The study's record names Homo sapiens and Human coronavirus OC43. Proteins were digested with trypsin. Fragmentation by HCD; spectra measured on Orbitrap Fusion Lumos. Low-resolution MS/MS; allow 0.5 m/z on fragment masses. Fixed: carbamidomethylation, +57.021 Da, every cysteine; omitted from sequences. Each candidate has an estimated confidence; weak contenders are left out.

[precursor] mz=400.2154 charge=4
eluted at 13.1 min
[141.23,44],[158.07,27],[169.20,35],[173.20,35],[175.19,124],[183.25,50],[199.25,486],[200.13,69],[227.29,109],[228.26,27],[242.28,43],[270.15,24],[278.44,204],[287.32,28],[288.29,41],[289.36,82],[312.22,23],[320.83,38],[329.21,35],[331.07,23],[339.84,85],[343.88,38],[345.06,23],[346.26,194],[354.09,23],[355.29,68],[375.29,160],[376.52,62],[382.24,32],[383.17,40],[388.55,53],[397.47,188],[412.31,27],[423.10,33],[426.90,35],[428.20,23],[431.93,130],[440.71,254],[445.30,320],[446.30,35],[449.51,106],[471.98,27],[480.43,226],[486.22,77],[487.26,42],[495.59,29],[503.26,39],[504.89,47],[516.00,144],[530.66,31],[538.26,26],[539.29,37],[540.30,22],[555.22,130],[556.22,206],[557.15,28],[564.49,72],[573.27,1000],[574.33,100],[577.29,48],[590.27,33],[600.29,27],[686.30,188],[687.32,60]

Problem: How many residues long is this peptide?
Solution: It contains 14 residues.

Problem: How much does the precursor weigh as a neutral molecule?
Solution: 1596.832 Da. Working: subtract the proton mass 1.00728 from the m/z, then multiply by 4.

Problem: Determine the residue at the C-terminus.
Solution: Residue: arginine (R).

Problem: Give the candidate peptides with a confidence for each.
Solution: RGILHTDSQSQSLR
Estimated probability: 99%
Not ruled out: none in contention

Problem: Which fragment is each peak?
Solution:
175.19	y1+
288.29	y2+
289.36	b5++
339.84	b6++
375.29	y3+
397.47	b7++
440.71	b8++
503.26	y4+
573.27	y5-NH3+
574.33	y5-NH3+ isotope
577.29	b5+

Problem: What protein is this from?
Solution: Tyrosine-protein phosphatase non-receptor type 14 (PTPN14, Q15678, Homo sapiens), residues 454 to 467.